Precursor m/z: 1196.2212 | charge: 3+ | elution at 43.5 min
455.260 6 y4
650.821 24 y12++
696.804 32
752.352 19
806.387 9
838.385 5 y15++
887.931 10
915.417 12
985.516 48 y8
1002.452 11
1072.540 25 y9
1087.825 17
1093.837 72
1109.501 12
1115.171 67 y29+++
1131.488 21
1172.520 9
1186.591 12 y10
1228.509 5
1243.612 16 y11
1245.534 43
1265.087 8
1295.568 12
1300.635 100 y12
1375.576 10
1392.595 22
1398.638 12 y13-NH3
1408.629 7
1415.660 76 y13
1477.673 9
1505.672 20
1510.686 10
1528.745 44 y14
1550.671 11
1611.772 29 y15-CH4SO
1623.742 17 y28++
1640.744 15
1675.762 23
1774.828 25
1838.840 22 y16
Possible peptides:
1) TAAPPNQSLDYSENFLYM[Oxidation]LDGGNSPNYRPNPK (0.90)
Modified residues: oxidation on M18 | Monoisotopic mass: 3585.6471 Da | Share of listed intensity explained: 53% | Protein match: Citrate synthase (PPAR00522_LOCUS16963, A0A7S0VEM7) | Protein positions: 222-253 | Observed mass: 3585.642 Da

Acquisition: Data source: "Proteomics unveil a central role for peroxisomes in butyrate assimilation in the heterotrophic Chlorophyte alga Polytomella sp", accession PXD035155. Organism(s): Polytomella sp. SAG 198.80. Recorded for this sample: strain: SAG 198.80; material: cells; medium: HBP medium with butyrate (1 gC/L); time: exponential growth phase. The sample was digested using trypsin. MS instrument: Q Exactive HF.